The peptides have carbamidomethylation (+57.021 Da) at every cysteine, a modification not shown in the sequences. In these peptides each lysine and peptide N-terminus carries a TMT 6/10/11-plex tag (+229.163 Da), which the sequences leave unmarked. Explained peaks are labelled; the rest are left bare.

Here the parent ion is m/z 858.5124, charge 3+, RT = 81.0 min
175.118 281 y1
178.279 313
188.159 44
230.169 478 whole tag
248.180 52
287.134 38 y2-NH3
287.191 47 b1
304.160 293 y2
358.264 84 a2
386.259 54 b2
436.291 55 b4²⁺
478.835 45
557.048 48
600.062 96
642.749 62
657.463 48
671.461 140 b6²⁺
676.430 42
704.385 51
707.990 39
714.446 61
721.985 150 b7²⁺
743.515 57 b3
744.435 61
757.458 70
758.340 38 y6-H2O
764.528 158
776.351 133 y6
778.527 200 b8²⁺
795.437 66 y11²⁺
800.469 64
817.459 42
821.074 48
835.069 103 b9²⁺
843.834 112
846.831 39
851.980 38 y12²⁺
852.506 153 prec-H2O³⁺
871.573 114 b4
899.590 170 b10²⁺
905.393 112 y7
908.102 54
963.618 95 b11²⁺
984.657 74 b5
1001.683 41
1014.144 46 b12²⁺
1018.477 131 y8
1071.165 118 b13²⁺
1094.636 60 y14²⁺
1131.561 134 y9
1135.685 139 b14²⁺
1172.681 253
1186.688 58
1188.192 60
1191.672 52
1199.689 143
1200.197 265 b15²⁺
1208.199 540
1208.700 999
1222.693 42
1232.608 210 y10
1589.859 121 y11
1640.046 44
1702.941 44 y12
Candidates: {"GVKQIKTLIEQTNEER": "near certain"}
Elemental formula: C104[13C]12H200N27[15N]3O34
Explained intensity: 53%
Bond coverage: 15 of 15
Observed mass: 2572.515 Da

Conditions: Species listed for the study: Canis lupus familiaris and Angiostrongylus vasorum. For digestion, trypsin was used. Instrument = Orbitrap Fusion Lumos; fragmentation = HCD.